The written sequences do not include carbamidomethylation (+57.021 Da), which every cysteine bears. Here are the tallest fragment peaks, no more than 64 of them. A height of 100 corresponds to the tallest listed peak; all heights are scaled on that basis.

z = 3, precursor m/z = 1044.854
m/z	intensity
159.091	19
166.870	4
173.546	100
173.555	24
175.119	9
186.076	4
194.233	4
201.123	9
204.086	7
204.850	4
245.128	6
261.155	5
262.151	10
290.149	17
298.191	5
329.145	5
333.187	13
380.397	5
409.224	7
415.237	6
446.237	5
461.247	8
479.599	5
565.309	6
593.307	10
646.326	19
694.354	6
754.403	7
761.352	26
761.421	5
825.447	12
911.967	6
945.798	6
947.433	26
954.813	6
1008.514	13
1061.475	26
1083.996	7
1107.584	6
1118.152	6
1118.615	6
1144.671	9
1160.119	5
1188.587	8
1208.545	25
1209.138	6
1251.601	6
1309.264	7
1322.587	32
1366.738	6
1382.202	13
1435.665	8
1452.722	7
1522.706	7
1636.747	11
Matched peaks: [(175.119, "y(1) +R"), (262.151, "y(2) +S"), (333.187, "y(3) +A"), (461.247, "y(4) +Q"), (646.326, "y(6) +GQ"), (761.352, "y(7) +D"), (947.433, "y(8) +W"), (1061.475, "y(9) +N"), (1208.545, "y(10) +F"), (1322.587, "y(11) +N"), (1435.665, "y(12) +L"), (1522.706, "y(13) +S"), (1636.747, "y(14) +N"), (290.149, "b(3) +AAF"), (593.307, "b(6) +FGV"), (694.354, "b(7) +T"), (1008.514, "b(10) +SNL"), (1107.584, "b(11) +V"), (565.309, "a(6)"), (201.123, "int. VT"), (159.091, "imm. W")]
Proposed peptides:
1. AAFFGVTSNLVLYLNSLNFNWDGQQASR (99%)
Modifications: none
Molecular formula: C143H210N38O42
Cleavages seen: 18 of 27
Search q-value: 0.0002
From protein: Solute carrier family 15 member 3 (Slc15a3, Q8BPX9)
Protein positions: 47-74
Protein's organism: Mus musculus
Observed mass: 3131.540 Da

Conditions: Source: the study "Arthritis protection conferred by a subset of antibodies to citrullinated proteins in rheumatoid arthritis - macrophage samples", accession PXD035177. The sample analysed here came from Mus musculus. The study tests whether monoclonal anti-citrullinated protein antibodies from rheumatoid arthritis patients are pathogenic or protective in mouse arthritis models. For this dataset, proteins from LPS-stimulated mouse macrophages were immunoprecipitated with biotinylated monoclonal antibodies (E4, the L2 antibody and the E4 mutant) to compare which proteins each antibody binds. LPS-stimulated macrophage membrane/cytosolic protein extract immunoprecipitated with biotinylated antibodies on streptavidin beads; DTT/iodoacetamide, trypsin digestion, C18 desalting; nanoLC C18 50 cm, 80 min gradient, Orbitrap Fusion Lumos. The sample: material: macrophage protein extract; treatment: LPS stimulation overnight; dose: 500 ng/ml LPS; extract: immunoprecipitation with biotinylated monoclonal antibody. Cleavage enzyme: trypsin. Instrument used: Orbitrap Fusion Lumos. Fragmentation used: HCD.